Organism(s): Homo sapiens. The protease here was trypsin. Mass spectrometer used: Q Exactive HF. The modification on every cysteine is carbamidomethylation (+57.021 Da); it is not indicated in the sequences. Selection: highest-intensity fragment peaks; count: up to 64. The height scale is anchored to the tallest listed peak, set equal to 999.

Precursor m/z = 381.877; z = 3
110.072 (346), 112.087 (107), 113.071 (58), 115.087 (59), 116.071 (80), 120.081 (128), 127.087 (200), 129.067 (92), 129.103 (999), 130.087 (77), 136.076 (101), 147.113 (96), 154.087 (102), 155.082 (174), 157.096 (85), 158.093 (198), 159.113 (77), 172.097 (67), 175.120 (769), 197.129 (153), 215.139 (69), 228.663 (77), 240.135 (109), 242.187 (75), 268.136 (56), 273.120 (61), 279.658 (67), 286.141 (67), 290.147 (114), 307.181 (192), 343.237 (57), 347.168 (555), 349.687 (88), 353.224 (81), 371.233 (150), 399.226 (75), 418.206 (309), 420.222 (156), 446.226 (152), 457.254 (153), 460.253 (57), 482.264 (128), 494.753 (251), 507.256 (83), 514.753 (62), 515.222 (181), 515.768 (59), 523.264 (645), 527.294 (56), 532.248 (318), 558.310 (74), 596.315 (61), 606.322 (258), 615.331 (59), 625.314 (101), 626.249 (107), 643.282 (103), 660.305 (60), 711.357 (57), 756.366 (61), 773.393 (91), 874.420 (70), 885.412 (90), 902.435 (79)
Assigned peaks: 175.120: y1; 290.147: y2; 347.168: y3; 418.206: y4; 532.248: y5; 660.305: y6; 773.393: y7; 902.435: y8; 515.768: y9++; 242.187: b2; 371.233: b3; 399.226: b7++; 158.093: y1-NH3; 273.120: y2-NH3; 515.222: y5-NH3; 643.282: y6-NH3; 756.366: y7-NH3; 885.412: y8-NH3; 507.256: y9-NH3++; 343.237: a3; 112.087: immonium R-NH3
Candidates:
1) IKELQNAGDR (confidence 0.99)
Mods: none
Elemental formula: C47H82N16O17
Theoretical neutral mass: 1142.6044 Da
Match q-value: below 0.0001
Protein match: Plectin (PLEC, Q15149)
Protein's organism: Homo sapiens
Order not shown by the fragments: none